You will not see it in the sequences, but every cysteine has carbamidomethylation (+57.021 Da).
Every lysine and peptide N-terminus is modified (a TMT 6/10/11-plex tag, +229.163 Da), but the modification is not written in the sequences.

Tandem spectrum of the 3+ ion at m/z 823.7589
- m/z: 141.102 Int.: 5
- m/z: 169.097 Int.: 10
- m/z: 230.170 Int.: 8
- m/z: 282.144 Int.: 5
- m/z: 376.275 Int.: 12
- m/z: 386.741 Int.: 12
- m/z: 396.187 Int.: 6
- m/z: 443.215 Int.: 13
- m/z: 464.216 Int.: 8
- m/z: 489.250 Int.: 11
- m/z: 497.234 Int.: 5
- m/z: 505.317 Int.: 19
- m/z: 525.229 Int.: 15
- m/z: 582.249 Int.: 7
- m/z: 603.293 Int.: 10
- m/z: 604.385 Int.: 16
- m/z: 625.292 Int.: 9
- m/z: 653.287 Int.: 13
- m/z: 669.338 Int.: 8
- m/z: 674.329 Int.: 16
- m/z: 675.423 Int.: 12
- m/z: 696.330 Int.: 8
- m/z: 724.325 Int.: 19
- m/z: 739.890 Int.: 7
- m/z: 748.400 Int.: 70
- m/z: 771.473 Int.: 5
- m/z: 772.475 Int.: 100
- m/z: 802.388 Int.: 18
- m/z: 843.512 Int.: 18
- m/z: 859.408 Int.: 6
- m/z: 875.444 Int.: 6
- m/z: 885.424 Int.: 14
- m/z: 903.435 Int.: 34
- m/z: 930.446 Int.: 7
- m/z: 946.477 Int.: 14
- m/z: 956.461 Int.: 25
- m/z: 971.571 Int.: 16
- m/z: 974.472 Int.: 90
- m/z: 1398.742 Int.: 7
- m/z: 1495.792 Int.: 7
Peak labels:
ion	m/z
int(AP-28)	141.102
int(AP)	169.097
whole tag	230.170
int(PPS)	282.144
y1	376.275
y5(2+)	386.741
int(PPSN)	396.187
b3	489.250
y2	505.317
int(PPSNE)	525.229
int(PPSNEG)	582.249
b4	603.293
y3	604.385
b5	674.329
y4	675.423
y13-17(2+)	739.890
y13(2+)	748.400
y5	772.475
b6	802.388
y6	843.512
a7	875.444
b7-18	885.424
b7	903.435
a8	946.477
b8-18	956.461
y8	971.571
b8	974.472
y12	1398.742
y13	1495.792
Candidates, best first:
  SGDNAQTAPPSNEGAAPAVEK (0.99)
Monoisotopic mass: 2468.2549 Da
Error: -0.0 ppm
Bond coverage: 14 of 20
Protein: PWWP domain-containing protein (CTHT_0009460, G0S0B8)
Protein positions: 2-22
Stretches of unproven order: S1-D3, P10-E13, G14-A15

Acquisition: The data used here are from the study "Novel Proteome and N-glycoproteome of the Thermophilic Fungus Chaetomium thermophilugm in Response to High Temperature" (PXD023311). This sample is of Thermochaetoides thermophila origin. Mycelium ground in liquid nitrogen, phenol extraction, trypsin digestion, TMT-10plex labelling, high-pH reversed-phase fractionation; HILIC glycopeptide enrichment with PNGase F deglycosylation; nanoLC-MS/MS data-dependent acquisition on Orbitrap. Sample conditions: strain: CGMCC 3.17990; material: mycelium; medium: CCM medium; time: 3 days growth; temperature: 30, 50 and 55 °C mixed in one TMT set; fraction: 4. Proteolytic enzyme: trypsin. Spectra were acquired by HCD fragmentation; the instrument was Q Exactive Plus.